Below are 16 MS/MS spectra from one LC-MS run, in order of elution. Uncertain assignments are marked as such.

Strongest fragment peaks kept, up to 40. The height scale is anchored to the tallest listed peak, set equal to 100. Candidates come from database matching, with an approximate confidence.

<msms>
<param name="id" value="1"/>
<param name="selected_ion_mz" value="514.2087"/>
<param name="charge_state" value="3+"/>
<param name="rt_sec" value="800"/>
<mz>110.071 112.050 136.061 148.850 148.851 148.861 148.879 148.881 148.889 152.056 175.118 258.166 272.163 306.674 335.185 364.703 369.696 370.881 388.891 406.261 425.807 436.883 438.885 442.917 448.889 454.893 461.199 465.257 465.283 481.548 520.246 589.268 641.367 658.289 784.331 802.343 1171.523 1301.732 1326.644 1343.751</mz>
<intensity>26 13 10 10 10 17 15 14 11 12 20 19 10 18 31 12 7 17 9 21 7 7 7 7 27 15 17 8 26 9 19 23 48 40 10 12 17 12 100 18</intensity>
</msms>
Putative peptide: [TMTpro]-THS[Phospho]GSS[Phospho]GGSGSR
Est. probability: 85%
Other candidates: [TMTpro]-THS[Phospho]GS[Phospho]SGGSGSR (5%)
Positional isomers that this scan does not fully resolve.
Fragment assignments (top candidate):
H immonium: 110.07
y1: 175.12
b2^2+: 272.16
b3-98^2+: 306.67
b4-98^2+: 335.19
b1: 406.26
precursor-98^3+: 481.55
y6: 520.25
y7-98: 589.27

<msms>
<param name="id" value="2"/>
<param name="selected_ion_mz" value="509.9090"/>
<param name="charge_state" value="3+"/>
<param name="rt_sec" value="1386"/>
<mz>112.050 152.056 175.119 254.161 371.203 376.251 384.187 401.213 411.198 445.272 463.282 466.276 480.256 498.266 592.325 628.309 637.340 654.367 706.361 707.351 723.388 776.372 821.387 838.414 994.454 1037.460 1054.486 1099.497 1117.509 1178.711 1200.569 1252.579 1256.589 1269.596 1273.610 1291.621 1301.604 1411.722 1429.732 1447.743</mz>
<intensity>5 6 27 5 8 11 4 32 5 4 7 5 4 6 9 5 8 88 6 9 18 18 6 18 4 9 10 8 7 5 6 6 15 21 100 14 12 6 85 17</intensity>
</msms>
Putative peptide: [TMTpro]-ASEDS[Phospho]PRPER
Est. probability: 99%
Fragment assignments:
y1: 175.12
internal-PR: 254.16
b1: 376.25
y3-17: 384.19
y3: 401.21
b2-18: 445.27
b2: 463.28
internal-PRPE: 480.26
b3: 592.33
b9-98^2+: 628.31
y5-17: 637.34
y5: 654.37
b4: 707.35
y6-98: 723.39
b5-98: 776.37
y7-98: 838.41
y9-98: 1054.49

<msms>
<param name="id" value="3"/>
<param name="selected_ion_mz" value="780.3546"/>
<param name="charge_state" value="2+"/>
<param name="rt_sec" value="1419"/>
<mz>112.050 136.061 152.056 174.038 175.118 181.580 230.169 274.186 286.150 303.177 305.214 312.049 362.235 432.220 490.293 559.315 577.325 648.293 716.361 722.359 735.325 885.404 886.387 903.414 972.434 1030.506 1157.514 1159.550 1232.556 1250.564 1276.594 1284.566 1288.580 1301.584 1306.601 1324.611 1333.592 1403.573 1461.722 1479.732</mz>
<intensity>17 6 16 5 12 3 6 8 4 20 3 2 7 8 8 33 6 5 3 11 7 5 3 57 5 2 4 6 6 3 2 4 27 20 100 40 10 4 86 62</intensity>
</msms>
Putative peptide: [TMTpro]-GQS[Phospho]PASSEEQR
Est. probability: 99%
Fragment assignments:
y1: 175.12
y2-17: 286.15
y2: 303.18
intact tag: 305.21
b1: 362.24
y3: 432.22
b2: 490.29
b3-98: 559.32
y5: 648.29
y6: 735.33
y8-18: 885.40
y8-17: 886.39
y8: 903.41
y9-98: 972.43
b8-98: 1030.51
b9-98: 1159.55

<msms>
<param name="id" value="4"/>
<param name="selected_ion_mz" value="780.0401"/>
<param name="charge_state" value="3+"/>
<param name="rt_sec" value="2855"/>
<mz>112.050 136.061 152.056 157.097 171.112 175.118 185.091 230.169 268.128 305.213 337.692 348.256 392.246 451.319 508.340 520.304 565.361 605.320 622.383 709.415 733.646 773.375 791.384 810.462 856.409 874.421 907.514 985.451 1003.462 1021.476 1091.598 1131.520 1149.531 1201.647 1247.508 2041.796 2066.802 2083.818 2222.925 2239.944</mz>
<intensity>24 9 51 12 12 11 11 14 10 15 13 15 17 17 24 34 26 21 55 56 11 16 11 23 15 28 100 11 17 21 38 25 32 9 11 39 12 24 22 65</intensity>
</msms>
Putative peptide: [TMTpro]-SQSS[Phospho]DTEQPSPTSGGGK[TMTpro]
Est. probability: 45%
Other candidates: [TMTpro]-SQS[Phospho]SDTEQPSPTSGGGK[TMTpro] (40%); [TMTpro]-SQSSDT[Phospho]EQPSPTSGGGK[TMTpro] (10%)
Positional isomers that this scan does not fully resolve.
Fragment assignments (top candidate):
internal-PS-28: 157.10
internal-PS: 185.09
intact tag: 305.21
b1: 392.25
y1: 451.32
y2: 508.34
b2: 520.30
y3: 565.36
y4: 622.38
y5: 709.42
b5-98: 791.38
y6: 810.46
y7: 907.51
b7-98: 1021.48
y9: 1091.60
b8-98: 1149.53
y10-18: 1201.65
b8: 1247.51

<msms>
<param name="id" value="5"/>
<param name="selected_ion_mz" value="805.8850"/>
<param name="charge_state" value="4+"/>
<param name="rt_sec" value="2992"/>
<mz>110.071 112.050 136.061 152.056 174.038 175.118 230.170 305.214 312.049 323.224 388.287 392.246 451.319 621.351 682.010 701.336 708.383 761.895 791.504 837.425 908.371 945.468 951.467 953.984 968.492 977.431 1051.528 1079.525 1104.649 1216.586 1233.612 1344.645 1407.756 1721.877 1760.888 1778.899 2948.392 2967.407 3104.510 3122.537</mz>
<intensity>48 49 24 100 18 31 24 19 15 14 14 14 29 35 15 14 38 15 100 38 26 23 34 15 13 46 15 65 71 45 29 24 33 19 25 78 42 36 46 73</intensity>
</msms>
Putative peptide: [TMTpro]-STQSENQHQGAQDTSDLMS[Phospho]PSK[TMTpro]R
Est. probability: 99%
Fragment assignments:
H immonium: 110.07
y1: 175.12
intact tag: 305.21
b1: 392.25
b3: 621.35
b10^2+: 701.34
b4: 708.38
y11-98^2+: 761.90
y4: 791.50
b5: 837.43
b6: 951.47
y15-98^2+: 953.98
a7: 1051.53
b7: 1079.53
y7-98: 1104.65
b8: 1216.59
b9: 1344.65
y10-98: 1407.76
y13-98: 1721.88
y14-98: 1778.90

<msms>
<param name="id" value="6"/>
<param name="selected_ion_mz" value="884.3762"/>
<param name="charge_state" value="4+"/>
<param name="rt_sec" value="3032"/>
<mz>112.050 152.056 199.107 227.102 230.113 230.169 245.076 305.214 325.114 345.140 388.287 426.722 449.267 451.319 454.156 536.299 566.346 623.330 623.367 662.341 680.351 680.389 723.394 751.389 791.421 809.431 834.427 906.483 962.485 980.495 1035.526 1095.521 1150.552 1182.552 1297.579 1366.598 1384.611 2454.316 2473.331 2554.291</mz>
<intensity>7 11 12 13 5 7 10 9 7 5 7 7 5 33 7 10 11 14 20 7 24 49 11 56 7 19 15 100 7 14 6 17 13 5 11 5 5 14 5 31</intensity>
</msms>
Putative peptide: [TMTpro]-GSSSGATQDSDSSATC[Carbamidomethyl]S[Phospho]ADEVDEPEGGDK[TMTpro]
Est. probability: 40%
Other candidates: [TMTpro]-GSSSGATQDSDSS[Phospho]ATC[Carbamidomethyl]SADEVDEPEGGDK[TMTpro] (30%); [TMTpro]-GSSSGATQDSDSSAT[Phospho]C[Carbamidomethyl]SADEVDEPEGGDK[TMTpro] (20%); [TMTpro]-GSSSGATQDSDS[Phospho]SATC[Carbamidomethyl]SADEVDEPEGGDK[TMTpro] (5%)
Positional isomers that this scan does not fully resolve.
Fragment assignments (top candidate):
internal-EP-28: 199.11
internal-EP: 227.10
internal-TQ: 230.11
internal-DE: 245.08
intact tag: 305.21
internal-TQD: 345.14
b2: 449.27
y1: 451.32
b3: 536.30
y2: 566.35
b4: 623.33
y3: 623.37
b5-18: 662.34
b5: 680.35
y4: 680.39
a6: 723.39
b6: 751.39
y5-18: 791.42
y5: 809.43
b7-18: 834.43
y6: 906.48
b8-18: 962.49
b8: 980.50
y7: 1035.53
b9: 1095.52
y8: 1150.55
b10: 1182.55
b11: 1297.58
b12-18: 1366.60
b12: 1384.61

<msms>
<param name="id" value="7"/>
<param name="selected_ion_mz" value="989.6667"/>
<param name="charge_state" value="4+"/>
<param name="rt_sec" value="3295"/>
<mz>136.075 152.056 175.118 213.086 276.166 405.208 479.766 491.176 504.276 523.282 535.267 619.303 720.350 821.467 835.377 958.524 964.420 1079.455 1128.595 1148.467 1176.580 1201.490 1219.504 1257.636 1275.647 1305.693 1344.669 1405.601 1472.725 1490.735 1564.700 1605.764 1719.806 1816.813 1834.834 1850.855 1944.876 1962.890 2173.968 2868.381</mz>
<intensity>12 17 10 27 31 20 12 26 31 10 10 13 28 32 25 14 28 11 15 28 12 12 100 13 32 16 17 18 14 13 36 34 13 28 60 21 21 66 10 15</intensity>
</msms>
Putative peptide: [TMTpro]-TVSTQHSTESQDNDQPDYDSVAS[Phospho]DEDTDVETR
Est. probability: 99%
Fragment assignments:
Y immonium: 136.08
y1: 175.12
internal-PD: 213.09
y2: 276.17
y3: 405.21
b6^2+: 479.77
internal-PDYD: 491.18
y4: 504.28
b7^2+: 523.28
y5: 619.30
y6: 720.35
b5: 821.47
y7: 835.38
b6: 958.52
y8: 964.42
y9: 1079.46
b8-18: 1128.60
y10-98: 1148.47
y11-98: 1219.50
b9-18: 1257.64
b9: 1275.65
b10-18: 1344.67
y13-98: 1405.60
b11-18: 1472.73
b11: 1490.74
b12: 1605.76
b13: 1719.81
b14-18: 1816.81
b14: 1834.83
b15-18: 1944.88
b15: 1962.89

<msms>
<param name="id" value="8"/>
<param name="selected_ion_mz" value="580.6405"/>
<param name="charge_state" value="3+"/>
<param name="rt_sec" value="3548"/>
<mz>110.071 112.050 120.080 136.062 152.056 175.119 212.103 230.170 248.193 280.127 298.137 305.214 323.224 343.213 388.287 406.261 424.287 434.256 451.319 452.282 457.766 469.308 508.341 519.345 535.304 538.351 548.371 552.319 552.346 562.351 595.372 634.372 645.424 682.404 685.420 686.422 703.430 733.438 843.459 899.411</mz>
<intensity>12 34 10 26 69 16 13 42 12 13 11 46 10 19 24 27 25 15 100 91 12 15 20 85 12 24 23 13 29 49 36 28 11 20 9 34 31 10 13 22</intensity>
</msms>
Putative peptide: [TMTpro]-TLPSTS[Phospho]SSGSK[TMTpro]
Est. probability: 50%
Other candidates: [TMTpro]-TLPSTSS[Phospho]SGSK[TMTpro] (20%); [TMTpro]-TLPST[Phospho]SSSGSK[TMTpro] (20%); [TMTpro]-TLPS[Phospho]TSSSGSK[TMTpro] (10%)
Positional isomers that this scan does not fully resolve.
Fragment assignments (top candidate):
intact tag: 305.21
b1: 406.26
y1: 451.32
b2: 519.35
y2: 538.35
y3: 595.37
y4: 682.40
b4-18: 685.42
b4: 703.43

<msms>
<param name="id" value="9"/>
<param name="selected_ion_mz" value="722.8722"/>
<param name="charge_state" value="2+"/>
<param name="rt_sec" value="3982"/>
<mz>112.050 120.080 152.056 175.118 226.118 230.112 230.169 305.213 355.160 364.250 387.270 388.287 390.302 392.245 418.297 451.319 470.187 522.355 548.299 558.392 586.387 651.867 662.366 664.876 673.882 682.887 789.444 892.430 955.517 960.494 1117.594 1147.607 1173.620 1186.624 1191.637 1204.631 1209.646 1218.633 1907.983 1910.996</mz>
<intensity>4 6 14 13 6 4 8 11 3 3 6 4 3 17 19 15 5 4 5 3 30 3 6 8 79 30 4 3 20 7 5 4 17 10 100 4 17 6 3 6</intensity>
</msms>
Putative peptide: [TMTpro]-SPS[Phospho]TTAELVR
Est. probability: 85%
Fragment assignments:
y1: 175.12
intact tag: 305.21
a1: 364.25
y3: 387.27
b1: 392.25
precursor-98^2+: 673.88
y7: 789.44
y9-98: 955.52
b7-98: 960.49

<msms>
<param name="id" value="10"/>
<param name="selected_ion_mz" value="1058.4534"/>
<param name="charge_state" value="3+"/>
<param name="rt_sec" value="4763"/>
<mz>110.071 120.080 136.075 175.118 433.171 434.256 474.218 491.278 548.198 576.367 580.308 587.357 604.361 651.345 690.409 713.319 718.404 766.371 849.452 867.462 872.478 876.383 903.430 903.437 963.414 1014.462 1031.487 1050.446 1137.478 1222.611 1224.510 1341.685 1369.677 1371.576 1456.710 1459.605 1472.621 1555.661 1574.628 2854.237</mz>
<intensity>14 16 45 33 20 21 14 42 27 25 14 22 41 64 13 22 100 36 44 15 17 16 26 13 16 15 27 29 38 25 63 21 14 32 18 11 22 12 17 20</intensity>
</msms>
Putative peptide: [TMTpro]-RGS[Phospho]FDATGSGFSM[Oxidation]TFSSSSYSSSGYGR
Est. probability: 90%
Fragment assignments:
F immonium: 120.08
Y immonium: 136.08
y1: 175.12
b5^2+: 474.22
b3-98: 587.36
y7: 713.32
b5-98: 849.45
y8: 876.38
y9: 963.41
y10: 1050.45
y11: 1137.48
b10-98: 1222.61
y12: 1224.51
b11-98: 1369.68
y13: 1371.58
b12-98: 1456.71
y14: 1472.62
y15-64: 1555.66

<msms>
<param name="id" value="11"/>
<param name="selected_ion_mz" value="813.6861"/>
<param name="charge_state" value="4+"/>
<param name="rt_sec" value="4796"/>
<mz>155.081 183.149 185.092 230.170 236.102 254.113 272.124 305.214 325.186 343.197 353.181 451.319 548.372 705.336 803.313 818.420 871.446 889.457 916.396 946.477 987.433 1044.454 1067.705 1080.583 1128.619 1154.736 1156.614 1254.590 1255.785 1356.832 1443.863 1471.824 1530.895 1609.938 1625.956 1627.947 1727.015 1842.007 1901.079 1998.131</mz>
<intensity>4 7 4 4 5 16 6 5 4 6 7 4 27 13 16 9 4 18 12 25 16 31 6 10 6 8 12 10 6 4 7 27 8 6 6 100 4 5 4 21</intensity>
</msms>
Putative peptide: [TMTpro]-S[Phospho]SEDLAGPLPSSVPSSTTSSK[TMTpro]PK[TMTpro]
Est. probability: 60%
Other candidates: [TMTpro]-SS[Phospho]EDLAGPLPSSVPSSTTSSK[TMTpro]PK[TMTpro] (40%)
Positional isomers that this scan does not fully resolve.
Fragment assignments (top candidate):
internal-GP: 155.08
internal-PS: 185.09
internal-PSS-18: 254.11
internal-PSS: 272.12
intact tag: 305.21
y1: 451.32
y2: 548.37
b4-98: 705.34
b4: 803.31
b5-98: 818.42
b6-98: 889.46
b5: 916.40
b7-98: 946.48
b6: 987.43
b7: 1044.45
y4: 1067.71
y5: 1154.74
b9-98: 1156.61
b9: 1254.59
y6: 1255.79
y7: 1356.83
y8: 1443.86
y9: 1530.90
y10-18: 1609.94
y10: 1627.95
y11: 1727.02
y13: 1901.08
y14: 1998.13

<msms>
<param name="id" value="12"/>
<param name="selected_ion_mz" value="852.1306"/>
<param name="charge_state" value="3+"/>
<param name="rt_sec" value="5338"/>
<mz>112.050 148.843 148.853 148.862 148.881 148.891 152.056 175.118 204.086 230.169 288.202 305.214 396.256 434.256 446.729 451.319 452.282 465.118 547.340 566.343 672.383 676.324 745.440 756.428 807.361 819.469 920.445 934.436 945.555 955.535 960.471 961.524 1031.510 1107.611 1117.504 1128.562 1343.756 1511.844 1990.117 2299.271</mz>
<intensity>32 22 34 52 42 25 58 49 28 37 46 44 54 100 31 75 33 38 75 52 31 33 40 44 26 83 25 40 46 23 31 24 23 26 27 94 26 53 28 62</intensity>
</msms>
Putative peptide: [TMTpro]-ELPTLSPAPDTGLS[Phospho]PSK[TMTpro]R
Est. probability: 75%
Other candidates: [TMTpro]-ELPTLSPAPDT[Phospho]GLSPSK[TMTpro]R (10%)
Positional isomers that this scan does not fully resolve.
Fragment assignments (top candidate):
y1: 175.12
intact tag: 305.21
y4^2+: 396.26
b1: 434.26
b2: 547.34
y8-98^2+: 566.34
y10-98^2+: 672.38
b4: 745.44
y12-98^2+: 756.43
precursor-98^3+: 819.47
b6: 945.56
y16-98^2+: 955.54
y10-98: 1343.76
y12-98: 1511.84

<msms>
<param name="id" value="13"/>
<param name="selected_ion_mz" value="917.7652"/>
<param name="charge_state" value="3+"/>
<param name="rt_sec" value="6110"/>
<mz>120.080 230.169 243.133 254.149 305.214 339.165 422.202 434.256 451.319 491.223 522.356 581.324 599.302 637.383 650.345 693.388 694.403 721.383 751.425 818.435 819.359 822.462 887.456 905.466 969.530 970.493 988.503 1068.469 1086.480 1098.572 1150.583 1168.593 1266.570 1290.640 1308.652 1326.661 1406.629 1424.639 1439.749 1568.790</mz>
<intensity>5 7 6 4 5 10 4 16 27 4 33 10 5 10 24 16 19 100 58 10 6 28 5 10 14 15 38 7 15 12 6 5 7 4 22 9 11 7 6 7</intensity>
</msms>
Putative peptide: [TMTpro]-EFS[Phospho]APST[Phospho]PTGTLEFAGGDAK[TMTpro]
Est. probability: 85%
Other candidates: [TMTpro]-EFS[Phospho]APSTPT[Phospho]GTLEFAGGDAK[TMTpro] (5%); [TMTpro]-EFS[Phospho]APSTPTGT[Phospho]LEFAGGDAK[TMTpro] (5%)
Positional isomers that this scan does not fully resolve.
Fragment assignments (top candidate):
F immonium: 120.08
internal-LE: 243.13
intact tag: 305.21
b1: 434.26
y1: 451.32
y2: 522.36
b2: 581.32
internal-PTGTLE: 599.30
y3: 637.38
b3-98: 650.35
y4: 694.40
b4-98: 721.38
y5: 751.43
b5-98: 818.44
b4: 819.36
y6: 822.46
b6-98: 905.47
y7: 969.53
b7-98: 1086.48
y8: 1098.57

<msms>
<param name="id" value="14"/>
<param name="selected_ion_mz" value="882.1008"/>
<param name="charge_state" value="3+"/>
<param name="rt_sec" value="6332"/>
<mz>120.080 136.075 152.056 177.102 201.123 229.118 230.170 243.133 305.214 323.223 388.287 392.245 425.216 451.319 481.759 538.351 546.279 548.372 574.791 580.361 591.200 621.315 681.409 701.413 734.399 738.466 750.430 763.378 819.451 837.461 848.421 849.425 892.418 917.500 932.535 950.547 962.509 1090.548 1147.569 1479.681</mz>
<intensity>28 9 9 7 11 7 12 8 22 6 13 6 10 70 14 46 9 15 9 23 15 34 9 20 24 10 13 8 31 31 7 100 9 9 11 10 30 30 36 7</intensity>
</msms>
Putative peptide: [TMTpro]-SNDIDLEGFDSVISS[Phospho]TEK[TMTpro]
Est. probability: 90%
Other candidates: [TMTpro]-SNDIDLEGFDSVIS[Phospho]STEK[TMTpro] (5%)
Positional isomers that this scan does not fully resolve.
Fragment assignments (top candidate):
F immonium: 120.08
internal-IS: 201.12
internal-DI: 229.12
internal-LE: 243.13
intact tag: 305.21
b1: 392.25
y1: 451.32
y2: 580.36
b3: 621.32
y3: 681.41
b4: 734.40
y4-98: 750.43
y5-98: 837.46
b5: 849.43
y6-98: 950.55
b6: 962.51
b11-18: 1479.68

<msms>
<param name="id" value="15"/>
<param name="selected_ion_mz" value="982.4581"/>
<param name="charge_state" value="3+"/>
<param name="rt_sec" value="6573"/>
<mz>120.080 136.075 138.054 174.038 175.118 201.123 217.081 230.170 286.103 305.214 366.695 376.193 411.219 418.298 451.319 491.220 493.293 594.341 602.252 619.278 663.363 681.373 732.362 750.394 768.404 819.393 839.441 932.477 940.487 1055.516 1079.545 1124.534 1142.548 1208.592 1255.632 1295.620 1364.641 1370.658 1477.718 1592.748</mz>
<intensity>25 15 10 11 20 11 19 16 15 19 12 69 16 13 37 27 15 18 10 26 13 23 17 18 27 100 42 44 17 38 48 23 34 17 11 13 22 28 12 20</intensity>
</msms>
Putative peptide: [TMTpro]-STTSSATDSLDLS[Phospho]SEFLSLQDSGGR
Est. probability: 90%
Other candidates: [TMTpro]-STTSSATDSLDLSS[Phospho]EFLSLQDSGGR (5%)
Positional isomers that this scan does not fully resolve.
Fragment assignments (top candidate):
F immonium: 120.08
y1: 175.12
internal-SL: 201.12
internal-TD: 217.08
intact tag: 305.21
y4: 376.19
y5: 491.22
b2: 493.29
b3: 594.34
y6-17: 602.25
y6: 619.28
b4-18: 663.36
b4: 681.37
y7: 732.36
b5-18: 750.39
b5: 768.40
y8: 819.39
b6: 839.44
y9: 932.48
b7: 940.49
b8: 1055.52
y10: 1079.55
b9-18: 1124.53
b9: 1142.55
y11: 1208.59
b10: 1255.63
y12: 1295.62
y13-98: 1364.64
b11: 1370.66
y14-98: 1477.72
y15-98: 1592.75

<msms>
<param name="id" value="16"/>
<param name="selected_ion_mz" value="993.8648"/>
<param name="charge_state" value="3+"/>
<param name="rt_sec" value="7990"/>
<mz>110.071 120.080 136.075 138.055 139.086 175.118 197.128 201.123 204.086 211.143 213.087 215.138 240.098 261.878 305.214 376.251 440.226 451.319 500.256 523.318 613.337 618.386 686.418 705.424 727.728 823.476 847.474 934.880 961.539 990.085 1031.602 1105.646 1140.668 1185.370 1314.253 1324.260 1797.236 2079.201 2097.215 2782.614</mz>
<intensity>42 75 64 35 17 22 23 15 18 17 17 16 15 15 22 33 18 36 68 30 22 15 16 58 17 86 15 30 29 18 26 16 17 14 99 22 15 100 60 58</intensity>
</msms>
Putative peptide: [TMTpro]-AFLS[Phospho]PPTLLEGPLRLS[Phospho]PLLPGGGGR
Est. probability: 90%
Fragment assignments:
F immonium: 120.08
y1: 175.12
intact tag: 305.21
b1: 376.25
y6: 500.26
b2: 523.32
y7: 613.34
b3-18: 618.39
y14-98^2+: 686.42
b4-98: 705.42
y9: 823.48
y21-98: 2079.20

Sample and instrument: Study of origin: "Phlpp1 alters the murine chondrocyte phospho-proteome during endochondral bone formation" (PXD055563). In terms of species, the sample is from Mus musculus. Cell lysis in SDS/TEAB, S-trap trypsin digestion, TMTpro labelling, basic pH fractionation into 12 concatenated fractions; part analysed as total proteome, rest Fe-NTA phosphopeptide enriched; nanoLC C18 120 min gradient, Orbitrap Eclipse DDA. Conditions of this sample: material: chondrocytes; extract: phosphopeptide enriched (Fe-NTA); fraction: 01. The peptides come from proteins digested with trypsin.